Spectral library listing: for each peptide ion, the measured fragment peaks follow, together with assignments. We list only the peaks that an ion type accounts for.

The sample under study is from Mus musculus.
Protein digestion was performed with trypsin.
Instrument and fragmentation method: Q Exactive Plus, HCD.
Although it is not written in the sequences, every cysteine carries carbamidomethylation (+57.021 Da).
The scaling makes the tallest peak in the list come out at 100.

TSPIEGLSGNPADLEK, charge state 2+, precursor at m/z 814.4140
129.102	17	y1-18
130.086	5	y1-17
147.113	21	y1
161.092	8	a2
183.149	100	internal PI-28
185.092	4	internal SP
211.145	56	internal PI
215.139	4	internal IE-28
243.134	4	internal IE
258.145	5	a3
268.129	32	b3-18
276.155	5	y2
284.124	14	internal PAD
286.141	5	b3
340.187	54	internal PIE
371.231	6	y3-18
389.241	5	y3
397.208	22	internal PIEG
399.224	7	b4
504.264	14	y4
510.256	4	b5-18
528.270	4	b5
575.306	4	y5
654.342	4	y6-18
672.357	50	y6
720.378	5	y14^2+
768.390	7	y7-18
769.384	6	y7-17
786.409	24	y7
843.425	38	y8
930.453	68	y9
1043.535	19	y10
1100.560	78	y11
1211.590	19	y12-18
1229.601	60	y12
1342.696	7	y13
Confidence: 0.99